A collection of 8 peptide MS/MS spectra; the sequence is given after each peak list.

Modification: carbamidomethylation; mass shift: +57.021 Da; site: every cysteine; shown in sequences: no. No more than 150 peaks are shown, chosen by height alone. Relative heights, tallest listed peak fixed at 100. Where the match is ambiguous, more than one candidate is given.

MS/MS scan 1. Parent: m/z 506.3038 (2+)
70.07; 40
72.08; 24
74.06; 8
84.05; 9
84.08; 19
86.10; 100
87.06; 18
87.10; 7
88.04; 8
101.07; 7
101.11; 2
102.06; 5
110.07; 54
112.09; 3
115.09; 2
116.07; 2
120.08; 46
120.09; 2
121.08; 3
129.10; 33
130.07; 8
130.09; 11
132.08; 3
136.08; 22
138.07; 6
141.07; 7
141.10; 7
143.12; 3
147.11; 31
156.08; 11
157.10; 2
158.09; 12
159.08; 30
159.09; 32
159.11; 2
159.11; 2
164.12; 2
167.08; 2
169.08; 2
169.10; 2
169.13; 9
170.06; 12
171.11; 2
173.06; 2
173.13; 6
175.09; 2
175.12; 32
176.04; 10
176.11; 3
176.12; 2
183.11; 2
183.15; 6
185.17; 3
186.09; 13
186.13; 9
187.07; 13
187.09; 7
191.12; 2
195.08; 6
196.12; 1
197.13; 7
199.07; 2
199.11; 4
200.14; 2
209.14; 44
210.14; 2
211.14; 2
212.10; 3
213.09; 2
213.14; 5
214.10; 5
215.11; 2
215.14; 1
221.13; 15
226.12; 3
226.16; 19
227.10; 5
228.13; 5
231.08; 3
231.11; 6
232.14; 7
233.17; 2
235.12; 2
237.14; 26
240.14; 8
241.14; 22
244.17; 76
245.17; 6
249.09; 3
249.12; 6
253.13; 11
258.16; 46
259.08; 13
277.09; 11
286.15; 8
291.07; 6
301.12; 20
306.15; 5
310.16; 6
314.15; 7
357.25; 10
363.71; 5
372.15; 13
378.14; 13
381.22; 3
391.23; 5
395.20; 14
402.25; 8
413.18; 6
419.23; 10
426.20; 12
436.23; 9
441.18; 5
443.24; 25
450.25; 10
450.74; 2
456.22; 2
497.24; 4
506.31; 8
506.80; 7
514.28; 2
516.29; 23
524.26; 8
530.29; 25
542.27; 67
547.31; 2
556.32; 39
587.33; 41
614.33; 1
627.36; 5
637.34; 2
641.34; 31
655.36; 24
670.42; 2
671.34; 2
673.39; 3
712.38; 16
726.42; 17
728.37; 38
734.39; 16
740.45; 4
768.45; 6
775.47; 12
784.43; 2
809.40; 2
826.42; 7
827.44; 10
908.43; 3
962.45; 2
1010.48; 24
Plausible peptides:
* HVASFILPK - very high
What each peak is: [(70.07, "immonium P"), (72.08, "immonium V"), (84.08, "immonium K-NH3"), (86.10, "immonium L/I"), (87.10, "immonium L/I M+1"), (101.11, "immonium K"), (110.07, "immonium H"), (120.08, "immonium F"), (121.08, "immonium F M+1"), (129.10, "y1-H2O"), (130.09, "y1-NH3"), (147.11, "y1"), (209.14, "a2"), (210.14, "a2 M+1"), (226.16, "y2-H2O"), (237.14, "b2"), (244.17, "y2"), (245.17, "y2 M+1"), (306.15, "int ASF"), (357.25, "y3"), (395.20, "b4"), (419.23, "int ASFI"), (514.28, "a5"), (524.26, "b5-H2O"), (542.27, "b5"), (627.36, "a6"), (637.34, "b6-H2O"), (655.36, "b6"), (740.45, "a7"), (768.45, "b7"), (775.47, "y7")]

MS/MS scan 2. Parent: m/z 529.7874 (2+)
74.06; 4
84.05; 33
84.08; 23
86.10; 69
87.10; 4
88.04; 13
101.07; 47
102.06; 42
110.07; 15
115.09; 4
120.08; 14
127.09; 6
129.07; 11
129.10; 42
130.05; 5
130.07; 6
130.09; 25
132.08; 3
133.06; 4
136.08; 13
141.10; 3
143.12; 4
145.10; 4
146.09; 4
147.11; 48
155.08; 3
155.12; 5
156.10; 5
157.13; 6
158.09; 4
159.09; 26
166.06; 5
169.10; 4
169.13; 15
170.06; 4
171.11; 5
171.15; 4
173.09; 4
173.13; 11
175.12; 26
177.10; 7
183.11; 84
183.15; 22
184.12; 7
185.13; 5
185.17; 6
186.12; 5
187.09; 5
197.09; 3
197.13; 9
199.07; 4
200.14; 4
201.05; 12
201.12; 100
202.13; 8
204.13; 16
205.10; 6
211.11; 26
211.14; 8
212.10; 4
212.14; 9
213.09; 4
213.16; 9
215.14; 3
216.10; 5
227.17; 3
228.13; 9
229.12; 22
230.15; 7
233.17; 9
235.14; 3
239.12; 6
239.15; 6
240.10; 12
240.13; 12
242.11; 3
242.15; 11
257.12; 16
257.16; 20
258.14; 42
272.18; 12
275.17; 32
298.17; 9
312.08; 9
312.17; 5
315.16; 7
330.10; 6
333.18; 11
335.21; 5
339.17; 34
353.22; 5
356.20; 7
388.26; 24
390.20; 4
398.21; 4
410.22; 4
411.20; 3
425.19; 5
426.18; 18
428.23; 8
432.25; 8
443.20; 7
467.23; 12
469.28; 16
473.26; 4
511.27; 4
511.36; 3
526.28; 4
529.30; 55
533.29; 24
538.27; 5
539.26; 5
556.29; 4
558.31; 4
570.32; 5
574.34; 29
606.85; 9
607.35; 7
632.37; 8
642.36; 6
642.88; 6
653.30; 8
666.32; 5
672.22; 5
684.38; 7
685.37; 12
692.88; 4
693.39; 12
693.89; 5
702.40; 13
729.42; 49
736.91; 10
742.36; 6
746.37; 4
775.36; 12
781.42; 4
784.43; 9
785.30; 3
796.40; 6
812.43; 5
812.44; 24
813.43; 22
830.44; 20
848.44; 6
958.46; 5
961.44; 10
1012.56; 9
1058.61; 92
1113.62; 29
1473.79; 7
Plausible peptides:
* EVQQWIQK - very high
What each peak is: [(84.05, "immonium E-H2O"), (84.08, "immonium K-NH3"), (86.10, "immonium L/I"), (87.10, "immonium L/I M+1"), (101.07, "immonium Q"), (102.06, "a1"), (129.10, "y1-H2O"), (130.09, "y1-NH3"), (147.11, "y1"), (159.09, "immonium W"), (201.12, "a2"), (202.13, "a2 M+1"), (211.11, "b2-H2O"), (229.12, "b2"), (257.16, "y2-H2O"), (258.14, "y2-NH3"), (275.17, "y2"), (339.17, "b3-H2O"), (356.20, "int VQQ"), (388.26, "y3"), (443.20, "int QQW"), (467.23, "b4-H2O"), (556.29, "int QQWI"), (574.34, "y4"), (653.30, "b5-H2O"), (685.37, "y5-NH3"), (702.40, "y5"), (813.43, "y6-NH3")]

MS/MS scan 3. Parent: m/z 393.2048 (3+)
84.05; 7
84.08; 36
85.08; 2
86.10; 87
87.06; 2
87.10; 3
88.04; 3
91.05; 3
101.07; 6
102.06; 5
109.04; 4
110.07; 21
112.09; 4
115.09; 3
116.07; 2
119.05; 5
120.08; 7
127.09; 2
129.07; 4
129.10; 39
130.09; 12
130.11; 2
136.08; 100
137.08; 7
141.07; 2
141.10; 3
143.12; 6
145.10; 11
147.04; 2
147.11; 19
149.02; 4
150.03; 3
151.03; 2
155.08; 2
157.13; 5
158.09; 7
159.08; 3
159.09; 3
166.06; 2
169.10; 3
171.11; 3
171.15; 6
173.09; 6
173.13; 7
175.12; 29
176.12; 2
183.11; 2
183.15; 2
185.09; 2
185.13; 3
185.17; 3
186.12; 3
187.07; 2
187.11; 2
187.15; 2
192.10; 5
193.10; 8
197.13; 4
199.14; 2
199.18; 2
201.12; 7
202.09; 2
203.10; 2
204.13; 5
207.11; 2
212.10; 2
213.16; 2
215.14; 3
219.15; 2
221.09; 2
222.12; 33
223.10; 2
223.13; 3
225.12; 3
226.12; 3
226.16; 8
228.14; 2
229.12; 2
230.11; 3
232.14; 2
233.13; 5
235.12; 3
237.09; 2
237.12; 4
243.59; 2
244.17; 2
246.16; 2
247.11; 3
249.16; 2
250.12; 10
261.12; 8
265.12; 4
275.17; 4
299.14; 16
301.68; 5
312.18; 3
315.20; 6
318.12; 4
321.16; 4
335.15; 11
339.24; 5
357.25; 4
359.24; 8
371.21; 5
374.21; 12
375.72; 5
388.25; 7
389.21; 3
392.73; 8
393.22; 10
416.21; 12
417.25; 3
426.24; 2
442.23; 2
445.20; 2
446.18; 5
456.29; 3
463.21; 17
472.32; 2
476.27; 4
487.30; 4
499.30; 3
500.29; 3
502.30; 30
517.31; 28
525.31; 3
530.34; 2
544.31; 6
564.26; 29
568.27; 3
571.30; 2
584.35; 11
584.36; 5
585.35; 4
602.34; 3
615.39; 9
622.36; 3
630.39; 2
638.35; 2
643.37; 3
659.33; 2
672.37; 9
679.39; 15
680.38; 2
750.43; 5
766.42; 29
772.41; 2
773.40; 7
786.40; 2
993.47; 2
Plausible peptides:
* YYTAGPHLAGK - very high
What each peak is: [(84.08, "immonium K-NH3"), (85.08, "immonium K-NH3 M+1"), (86.10, "immonium L/I"), (87.10, "immonium L/I M+1"), (110.07, "immonium H"), (129.10, "y1-H2O"), (130.09, "y1-NH3"), (130.11, "y1-H2O M+1"), (136.08, "immonium Y"), (137.08, "immonium Y M+1"), (147.11, "y1"), (186.12, "y2-H2O"), (187.11, "y2-NH3"), (204.13, "y2"), (212.10, "int TAG-H2O"), (226.12, "int AGP"), (230.11, "int TAG"), (275.17, "y3"), (299.14, "a2"), (375.72, "y8 2+"), (388.25, "y4"), (426.24, "y9 2+"), (476.27, "int PHLAG"), (525.31, "y5"), (622.36, "y6"), (679.39, "y7"), (750.43, "y8")]

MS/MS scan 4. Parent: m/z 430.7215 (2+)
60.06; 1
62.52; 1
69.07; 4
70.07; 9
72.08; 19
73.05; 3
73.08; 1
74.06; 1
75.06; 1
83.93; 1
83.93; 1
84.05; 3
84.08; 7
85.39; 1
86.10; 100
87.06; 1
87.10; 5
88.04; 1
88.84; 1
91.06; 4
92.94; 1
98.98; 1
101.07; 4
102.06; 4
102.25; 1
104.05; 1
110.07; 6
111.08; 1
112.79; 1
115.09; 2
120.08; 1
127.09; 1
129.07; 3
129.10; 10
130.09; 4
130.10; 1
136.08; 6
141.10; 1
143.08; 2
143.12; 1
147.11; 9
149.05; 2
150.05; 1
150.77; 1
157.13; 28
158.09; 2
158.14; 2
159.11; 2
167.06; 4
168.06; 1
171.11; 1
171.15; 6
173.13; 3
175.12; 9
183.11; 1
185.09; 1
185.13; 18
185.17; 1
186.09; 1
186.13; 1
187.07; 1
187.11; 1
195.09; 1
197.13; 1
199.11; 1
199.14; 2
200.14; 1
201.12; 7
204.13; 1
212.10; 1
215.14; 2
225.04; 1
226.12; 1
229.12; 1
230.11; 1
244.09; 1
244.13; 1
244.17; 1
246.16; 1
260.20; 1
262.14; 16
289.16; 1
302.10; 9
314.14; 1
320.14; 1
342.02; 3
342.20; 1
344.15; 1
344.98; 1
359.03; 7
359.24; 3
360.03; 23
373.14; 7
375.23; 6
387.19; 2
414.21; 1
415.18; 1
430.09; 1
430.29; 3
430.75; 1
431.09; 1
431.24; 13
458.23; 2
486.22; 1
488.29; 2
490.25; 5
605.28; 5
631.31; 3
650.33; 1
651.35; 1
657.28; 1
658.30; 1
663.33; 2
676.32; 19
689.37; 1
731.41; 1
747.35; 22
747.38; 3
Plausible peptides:
* IAADDIDK - very high
What each peak is: [(84.08, "immonium K-NH3"), (86.10, "immonium L/I"), (87.10, "immonium L/I M+1"), (88.04, "immonium D"), (115.09, "int AA-CO"), (129.10, "y1-H2O"), (130.09, "y1-NH3"), (143.08, "int AA"), (147.11, "y1"), (157.13, "a2"), (158.14, "a2 M+1"), (185.13, "b2"), (186.13, "b2 M+1"), (187.07, "int AD"), (244.13, "y2-H2O"), (262.14, "y2"), (302.10, "int ADD"), (344.15, "int DDI"), (373.14, "int AADD"), (375.23, "y3"), (415.18, "int ADDI"), (458.23, "a5"), (486.22, "b5"), (490.25, "y4"), (605.28, "y5"), (676.32, "y6"), (747.35, "y7")]

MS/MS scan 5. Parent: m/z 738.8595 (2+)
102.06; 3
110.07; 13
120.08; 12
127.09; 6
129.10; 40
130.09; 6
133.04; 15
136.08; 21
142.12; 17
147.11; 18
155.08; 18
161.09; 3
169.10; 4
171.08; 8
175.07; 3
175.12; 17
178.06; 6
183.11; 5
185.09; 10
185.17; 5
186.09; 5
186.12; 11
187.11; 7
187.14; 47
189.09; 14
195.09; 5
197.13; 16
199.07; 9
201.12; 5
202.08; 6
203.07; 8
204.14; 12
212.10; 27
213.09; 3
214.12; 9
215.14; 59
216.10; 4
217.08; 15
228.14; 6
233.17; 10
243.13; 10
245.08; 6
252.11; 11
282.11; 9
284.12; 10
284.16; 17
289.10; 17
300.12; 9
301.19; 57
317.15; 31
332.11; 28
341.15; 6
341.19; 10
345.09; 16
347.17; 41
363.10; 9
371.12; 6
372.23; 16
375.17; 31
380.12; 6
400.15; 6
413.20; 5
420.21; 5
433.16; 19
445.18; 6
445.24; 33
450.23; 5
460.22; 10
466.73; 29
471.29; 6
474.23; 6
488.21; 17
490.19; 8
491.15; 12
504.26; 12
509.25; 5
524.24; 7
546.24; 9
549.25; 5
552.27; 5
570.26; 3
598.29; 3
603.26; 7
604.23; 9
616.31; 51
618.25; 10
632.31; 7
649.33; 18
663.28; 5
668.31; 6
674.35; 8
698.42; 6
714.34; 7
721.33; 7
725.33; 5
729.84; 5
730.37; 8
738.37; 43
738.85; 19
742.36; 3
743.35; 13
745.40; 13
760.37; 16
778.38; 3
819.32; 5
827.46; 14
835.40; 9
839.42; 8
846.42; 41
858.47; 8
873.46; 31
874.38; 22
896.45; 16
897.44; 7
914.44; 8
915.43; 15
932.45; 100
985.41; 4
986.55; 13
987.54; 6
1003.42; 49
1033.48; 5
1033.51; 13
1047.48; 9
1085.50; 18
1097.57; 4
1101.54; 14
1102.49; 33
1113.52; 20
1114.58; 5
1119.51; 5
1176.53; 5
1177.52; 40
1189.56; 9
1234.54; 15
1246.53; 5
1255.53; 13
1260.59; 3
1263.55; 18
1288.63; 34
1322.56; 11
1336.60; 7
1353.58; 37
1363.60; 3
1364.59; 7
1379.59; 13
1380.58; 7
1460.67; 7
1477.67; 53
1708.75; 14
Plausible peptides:
* DSCQIIQQYGHK - high
What each peak is: [(110.07, "immonium H"), (129.10, "y1-H2O"), (130.09, "y1-NH3"), (133.04, "immonium C(cam)"), (136.08, "immonium Y"), (147.11, "y1"), (175.07, "a2"), (203.07, "b2"), (341.19, "y3"), (345.09, "b3-H2O"), (363.10, "b3"), (491.15, "b4"), (504.26, "y4"), (604.23, "b5"), (632.31, "y5"), (729.84, "precursor-H2O 2+"), (738.85, "precursor 2+"), (743.35, "y6-NH3"), (760.37, "y6"), (873.46, "y7"), (986.55, "y8"), (1097.57, "y9-NH3")]

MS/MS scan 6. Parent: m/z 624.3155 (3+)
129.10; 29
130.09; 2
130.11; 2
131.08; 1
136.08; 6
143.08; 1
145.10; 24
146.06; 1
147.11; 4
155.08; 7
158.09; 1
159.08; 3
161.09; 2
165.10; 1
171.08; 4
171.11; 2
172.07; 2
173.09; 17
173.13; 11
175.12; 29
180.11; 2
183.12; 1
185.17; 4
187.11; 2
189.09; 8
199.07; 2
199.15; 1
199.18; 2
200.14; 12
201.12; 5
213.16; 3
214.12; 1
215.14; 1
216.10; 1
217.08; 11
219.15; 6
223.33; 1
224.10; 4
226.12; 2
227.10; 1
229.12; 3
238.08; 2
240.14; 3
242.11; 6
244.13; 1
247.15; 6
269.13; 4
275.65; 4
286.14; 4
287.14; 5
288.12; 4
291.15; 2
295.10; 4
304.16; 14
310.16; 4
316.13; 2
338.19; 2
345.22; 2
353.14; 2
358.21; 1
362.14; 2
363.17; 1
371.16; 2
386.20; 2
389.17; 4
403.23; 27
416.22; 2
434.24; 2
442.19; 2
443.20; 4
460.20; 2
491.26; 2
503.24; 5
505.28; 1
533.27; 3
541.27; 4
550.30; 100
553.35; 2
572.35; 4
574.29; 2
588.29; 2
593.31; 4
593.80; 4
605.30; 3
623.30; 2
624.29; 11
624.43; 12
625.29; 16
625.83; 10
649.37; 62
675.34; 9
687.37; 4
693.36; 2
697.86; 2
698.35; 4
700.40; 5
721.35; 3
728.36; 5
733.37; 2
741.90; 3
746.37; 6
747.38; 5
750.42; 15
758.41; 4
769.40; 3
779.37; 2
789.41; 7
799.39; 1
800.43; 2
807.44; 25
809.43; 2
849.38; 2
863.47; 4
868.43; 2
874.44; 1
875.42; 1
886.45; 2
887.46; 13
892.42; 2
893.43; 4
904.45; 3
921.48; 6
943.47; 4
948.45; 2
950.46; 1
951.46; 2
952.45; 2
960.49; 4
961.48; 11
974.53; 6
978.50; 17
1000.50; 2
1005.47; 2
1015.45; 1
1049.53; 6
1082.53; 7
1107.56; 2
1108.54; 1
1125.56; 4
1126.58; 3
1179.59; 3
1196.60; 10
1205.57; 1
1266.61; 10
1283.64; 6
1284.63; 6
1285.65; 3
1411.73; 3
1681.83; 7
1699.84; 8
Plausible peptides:
* ATSEAKSAFGNGTVFVER - very high
What each peak is: [(131.08, "int SA-CO"), (145.10, "a2"), (155.08, "b2-H2O"), (158.09, "y1-NH3"), (159.08, "int SA"), (161.09, "int TS-CO"), (171.08, "int TS-H2O"), (172.07, "int GN"), (173.09, "b2"), (173.13, "int TV-CO"), (175.12, "y1"), (189.09, "int TS"), (199.07, "int SE-H2O"), (200.14, "int AK"), (201.12, "int TV"), (217.08, "int SE"), (219.15, "int VF-CO"), (229.12, "int VE"), (242.11, "b3-H2O"), (247.15, "int VF"), (275.65, "y4 2+"), (286.14, "b6-NH3 2+"), (287.14, "y2-NH3"), (288.12, "int SEA"), (304.16, "y2"), (358.21, "int AKSA"), (371.16, "b4-H2O"), (386.20, "y3-NH3"), (389.17, "b4"), (403.23, "y3"), (416.22, "int SEAK"), (434.24, "int KSAF"), (442.19, "b5-H2O"), (460.20, "b5"), (533.27, "y4-NH3"), (550.30, "y4"), (649.37, "y5"), (675.34, "b7"), (697.86, "y13-NH3 2+"), (728.36, "b8-H2O"), (733.37, "y14-NH3 2+"), (741.90, "y14 2+"), (746.37, "b8"), (750.42, "y6"), (807.44, "y7"), (875.42, "b9-H2O"), (893.43, "b9"), (904.45, "y8-NH3"), (921.48, "y8"), (950.46, "b10"), (960.49, "y9-H2O"), (961.48, "y9-NH3"), (978.50, "y9"), (1107.56, "y10-H2O"), (1108.54, "y10-NH3"), (1125.56, "y10"), (1179.59, "y11-NH3"), (1196.60, "y11"), (1266.61, "y12-NH3"), (1283.64, "y12"), (1411.73, "y13"), (1681.83, "y16-NH3")]

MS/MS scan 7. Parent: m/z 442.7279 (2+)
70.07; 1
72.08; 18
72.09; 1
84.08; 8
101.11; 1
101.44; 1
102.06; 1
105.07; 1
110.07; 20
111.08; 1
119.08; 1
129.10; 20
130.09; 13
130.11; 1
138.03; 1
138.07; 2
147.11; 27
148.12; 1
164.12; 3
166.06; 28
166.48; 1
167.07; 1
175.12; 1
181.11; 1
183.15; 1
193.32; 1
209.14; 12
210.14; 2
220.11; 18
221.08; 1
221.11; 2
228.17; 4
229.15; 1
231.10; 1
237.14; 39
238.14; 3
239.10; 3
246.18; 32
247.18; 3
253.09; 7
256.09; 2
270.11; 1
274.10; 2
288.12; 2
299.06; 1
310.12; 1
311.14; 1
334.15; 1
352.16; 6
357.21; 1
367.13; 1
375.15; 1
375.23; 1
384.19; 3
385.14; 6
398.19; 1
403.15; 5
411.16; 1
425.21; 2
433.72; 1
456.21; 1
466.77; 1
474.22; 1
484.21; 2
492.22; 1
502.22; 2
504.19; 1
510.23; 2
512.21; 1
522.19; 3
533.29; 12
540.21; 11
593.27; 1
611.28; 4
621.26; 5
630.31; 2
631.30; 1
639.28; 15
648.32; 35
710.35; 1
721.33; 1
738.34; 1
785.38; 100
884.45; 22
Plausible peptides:
* VHDGTEVK - very high
What each peak is: [(72.08, "immonium V"), (84.08, "immonium K-NH3"), (101.11, "immonium K"), (102.06, "immonium E"), (110.07, "immonium H"), (111.08, "immonium H M+1"), (129.10, "y1-H2O"), (130.09, "y1-NH3"), (130.11, "y1-H2O M+1"), (147.11, "y1"), (148.12, "y1 M+1"), (209.14, "a2"), (210.14, "a2 M+1"), (228.17, "y2-H2O"), (229.15, "y2-NH3"), (231.10, "int TE"), (237.14, "b2"), (238.14, "b2 M+1"), (246.18, "y2"), (247.18, "y2 M+1"), (253.09, "int HD"), (256.09, "int DGT-H2O"), (270.11, "int GTE-H2O"), (274.10, "int DGT"), (288.12, "int GTE"), (310.12, "int HDG"), (311.14, "b6-H2O 2+"), (334.15, "b3-H2O"), (352.16, "b3"), (357.21, "y3-H2O"), (375.23, "y3"), (384.19, "y7-H2O 2+"), (403.15, "int DGTE"), (411.16, "int HDGT"), (433.72, "precursor-H2O 2+"), (492.22, "b5-H2O"), (510.23, "b5"), (533.29, "y5"), (611.28, "a6"), (621.26, "b6-H2O"), (630.31, "y6-H2O"), (639.28, "b6"), (648.32, "y6"), (710.35, "a7"), (738.34, "b7"), (785.38, "y7"), (884.45, "precursor")]

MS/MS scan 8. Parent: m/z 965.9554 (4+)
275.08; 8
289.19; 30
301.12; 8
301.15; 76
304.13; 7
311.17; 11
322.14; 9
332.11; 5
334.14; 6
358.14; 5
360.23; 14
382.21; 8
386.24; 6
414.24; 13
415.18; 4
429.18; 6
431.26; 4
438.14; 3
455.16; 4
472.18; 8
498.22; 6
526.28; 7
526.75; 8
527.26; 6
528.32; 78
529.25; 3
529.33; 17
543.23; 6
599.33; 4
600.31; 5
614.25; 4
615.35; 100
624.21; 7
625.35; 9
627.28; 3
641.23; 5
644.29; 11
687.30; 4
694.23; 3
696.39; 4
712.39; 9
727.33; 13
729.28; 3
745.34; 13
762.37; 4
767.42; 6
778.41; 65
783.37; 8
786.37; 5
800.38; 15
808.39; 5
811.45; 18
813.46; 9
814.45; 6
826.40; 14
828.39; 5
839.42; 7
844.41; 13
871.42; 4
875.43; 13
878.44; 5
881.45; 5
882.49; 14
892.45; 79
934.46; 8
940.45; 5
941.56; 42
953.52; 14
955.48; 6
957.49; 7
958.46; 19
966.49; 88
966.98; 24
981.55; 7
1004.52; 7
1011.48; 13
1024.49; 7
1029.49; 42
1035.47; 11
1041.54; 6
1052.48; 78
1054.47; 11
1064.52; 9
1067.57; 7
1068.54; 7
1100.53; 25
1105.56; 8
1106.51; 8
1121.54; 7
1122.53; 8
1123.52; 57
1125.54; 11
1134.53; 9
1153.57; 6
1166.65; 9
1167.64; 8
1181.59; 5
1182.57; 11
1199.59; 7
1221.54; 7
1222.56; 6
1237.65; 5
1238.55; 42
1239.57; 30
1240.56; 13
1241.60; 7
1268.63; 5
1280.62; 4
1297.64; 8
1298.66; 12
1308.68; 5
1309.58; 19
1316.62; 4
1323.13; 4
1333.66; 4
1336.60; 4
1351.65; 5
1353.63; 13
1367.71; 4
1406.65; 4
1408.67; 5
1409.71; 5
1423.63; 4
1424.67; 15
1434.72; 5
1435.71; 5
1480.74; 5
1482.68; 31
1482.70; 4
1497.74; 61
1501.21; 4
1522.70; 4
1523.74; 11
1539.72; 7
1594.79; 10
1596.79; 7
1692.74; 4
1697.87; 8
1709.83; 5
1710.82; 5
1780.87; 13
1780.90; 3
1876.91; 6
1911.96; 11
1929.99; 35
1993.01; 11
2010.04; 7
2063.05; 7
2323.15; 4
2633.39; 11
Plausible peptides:
* TQALDDTVNAAVSVGIHFAVAAGNDNADACNYSPAAAAK - very high
What each peak is: [(275.08, "int CN"), (289.19, "y3"), (301.12, "int DNA"), (301.15, "b3"), (311.17, "int PAAA"), (332.11, "int DDT"), (358.14, "int AGND"), (360.23, "y4"), (382.21, "int PAAAA"), (386.24, "a4"), (414.24, "b4"), (415.18, "int ALDD"), (431.26, "y5"), (438.14, "int CNY"), (526.75, "y10 2+"), (528.32, "y6"), (615.35, "y7"), (644.29, "b6"), (727.33, "b7-H2O"), (745.34, "b7"), (778.41, "y8"), (826.40, "b8-H2O"), (844.41, "b8"), (875.43, "y9-NH3"), (892.45, "y9"), (940.45, "b9-H2O"), (958.46, "b9"), (1011.48, "b10-H2O"), (1029.49, "b10"), (1035.47, "y10-NH3"), (1052.48, "y10"), (1067.57, "b22-H2O 2+"), (1100.53, "b11"), (1106.51, "y11-NH3"), (1123.52, "y11"), (1153.57, "b24-NH3 2+"), (1181.59, "b12-H2O"), (1182.57, "b12-NH3"), (1199.59, "b12"), (1221.54, "y12-NH3"), (1238.55, "y12"), (1268.63, "b13-H2O"), (1309.58, "y13"), (1323.13, "y27-NH3 2+"), (1367.71, "b14-H2O"), (1423.63, "y14"), (1780.87, "y36 2+"), (1993.01, "b20-NH3"), (2010.04, "b20"), (2063.05, "b21-H2O"), (2323.15, "b24")]

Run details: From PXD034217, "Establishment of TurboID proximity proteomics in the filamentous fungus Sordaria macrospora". This sample is of Sordaria macrospora origin. For digestion, trypsin was used. Instrument of acquisition: Q Exactive HF. Fragments with a clear isotope pattern were recalculated as singly charged ions.